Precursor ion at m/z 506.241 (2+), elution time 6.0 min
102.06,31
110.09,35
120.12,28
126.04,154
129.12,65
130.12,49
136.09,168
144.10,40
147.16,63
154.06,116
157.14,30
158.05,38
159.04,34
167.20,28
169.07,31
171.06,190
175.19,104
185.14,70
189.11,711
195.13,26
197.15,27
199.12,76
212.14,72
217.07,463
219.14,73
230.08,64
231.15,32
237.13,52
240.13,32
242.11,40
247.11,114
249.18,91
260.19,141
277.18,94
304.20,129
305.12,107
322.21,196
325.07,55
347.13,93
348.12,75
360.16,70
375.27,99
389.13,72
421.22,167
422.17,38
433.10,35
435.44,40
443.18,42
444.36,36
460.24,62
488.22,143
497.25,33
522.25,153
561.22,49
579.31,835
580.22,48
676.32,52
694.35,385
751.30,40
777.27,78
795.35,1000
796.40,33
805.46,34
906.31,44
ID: SETDGTVFR
Confidence: 99%
Mods: none
Monoisotopic mass: 1010.4669 Da
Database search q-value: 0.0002
Order taken from the database: S1-E2
Peak labels: 120.12 = imm F | 157.14 = y1-H2O | 158.05 = y1-NH3 | 175.19 = y1 | 189.11 = a2 | 199.12 = b2-H2O | 217.07 = b2 | 304.20 = y2-H2O | 322.21 = y2 | 421.22 = y3 | 422.17 = y3 iso1 | 433.10 = b4 | 497.25 = prec-H2O++ | 522.25 = y4 | 561.22 = y5-H2O | 579.31 = y5 | 580.22 = y5 iso1 | 676.32 = y6-H2O | 694.35 = y6 | 795.35 = y7 | 796.40 = y7 iso1

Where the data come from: The enzyme used for digestion was trypsin. Instrument used: Orbitrap Fusion Lumos. Fragment masses are of low resolution, good to about 0.5 m/z.